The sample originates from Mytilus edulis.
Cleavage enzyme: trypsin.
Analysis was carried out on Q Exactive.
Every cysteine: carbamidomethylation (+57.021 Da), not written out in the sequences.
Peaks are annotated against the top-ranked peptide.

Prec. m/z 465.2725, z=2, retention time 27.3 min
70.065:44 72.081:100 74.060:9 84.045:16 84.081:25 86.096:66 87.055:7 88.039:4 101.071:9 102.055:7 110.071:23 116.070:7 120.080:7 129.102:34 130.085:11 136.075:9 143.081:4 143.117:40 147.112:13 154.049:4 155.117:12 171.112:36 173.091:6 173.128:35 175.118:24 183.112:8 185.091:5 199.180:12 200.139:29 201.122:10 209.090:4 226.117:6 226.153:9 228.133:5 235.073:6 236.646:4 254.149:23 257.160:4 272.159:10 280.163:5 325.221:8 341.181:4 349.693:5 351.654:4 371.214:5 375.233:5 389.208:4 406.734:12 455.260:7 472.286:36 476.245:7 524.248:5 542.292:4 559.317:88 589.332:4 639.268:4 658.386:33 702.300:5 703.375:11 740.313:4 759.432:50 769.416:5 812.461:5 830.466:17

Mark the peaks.
P immonium = 70.065 | V immonium = 72.081 | T immonium = 74.060 | a2 = 143.117 | b2 = 171.112 | internal-AT = 173.091 | internal-TV-28 = 173.128 | y1 = 175.118 | internal-TV-18 = 183.112 | internal-SP = 185.091 | internal-TV = 201.122 | y4-17^2 = 228.133 | y4^2 = 236.646 | b3-18 = 254.149 | y2-17 = 257.160 | b3 = 272.159 | y5^2 = 280.163 | y7-18^2 = 371.214 | y3 = 375.233 | y8-18^2 = 406.734 | y4-17 = 455.260 | y4 = 472.286 | y5-17 = 542.292 | y5 = 559.317 | y6 = 658.386 | y7 = 759.432 | y8-18 = 812.461 | y8 = 830.466

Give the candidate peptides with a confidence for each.
1) VATVSPTVR (confident, 99%)